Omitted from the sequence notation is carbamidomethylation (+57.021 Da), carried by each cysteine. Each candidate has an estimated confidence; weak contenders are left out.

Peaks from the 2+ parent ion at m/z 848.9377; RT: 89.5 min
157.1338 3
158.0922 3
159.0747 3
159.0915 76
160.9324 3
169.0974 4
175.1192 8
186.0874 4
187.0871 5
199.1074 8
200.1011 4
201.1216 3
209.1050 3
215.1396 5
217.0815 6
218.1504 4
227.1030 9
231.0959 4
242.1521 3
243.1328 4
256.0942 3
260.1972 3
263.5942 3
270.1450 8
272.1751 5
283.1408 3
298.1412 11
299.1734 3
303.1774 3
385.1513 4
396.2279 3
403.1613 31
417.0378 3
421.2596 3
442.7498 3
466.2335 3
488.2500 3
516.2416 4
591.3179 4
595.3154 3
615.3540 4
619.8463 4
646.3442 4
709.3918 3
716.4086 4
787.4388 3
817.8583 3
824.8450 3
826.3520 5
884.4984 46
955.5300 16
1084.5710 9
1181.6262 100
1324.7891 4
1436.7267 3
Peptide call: TDWLPEAPATAAAVQR
Posterior probability: 0.99
Next best: -
PTMs: none; Molecular formula: C75H117N21O24; Monoisotopic mass: 1695.8580 Da; Share of listed intensity explained: 78%; Bond coverage: 11 of 15; Protein's organism: Cupriavidus metallidurans; Neutral mass: 1695.861 Da
Interpreted peaks:
158.0922 y1-NH3
159.0915 imm. W
169.0974 int AP
175.1192 y1
199.1074 int PE-CO
217.0815 b2
227.1030 int PE
270.1450 int PAT
298.1412 int PEA
299.1734 int AVQ
303.1774 y2
385.1513 b3-H2O
403.1613 b3
442.7498 y9^2
488.2500 a4
516.2416 b4
591.3179 y12^2
615.3540 y6
716.4086 y7
787.4388 y8
884.4984 y9
955.5300 y10
1084.5710 y11
1181.6262 y12

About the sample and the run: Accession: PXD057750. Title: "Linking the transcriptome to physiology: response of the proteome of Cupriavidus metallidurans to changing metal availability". The material is from Cupriavidus metallidurans CH34. Recorded for this sample: medium: Tris-buffered mineral salt medium with sodium gluconate. Digest: trypsin. Mass spectrometer Orbitrap Exploris 480, fragmentation HCD.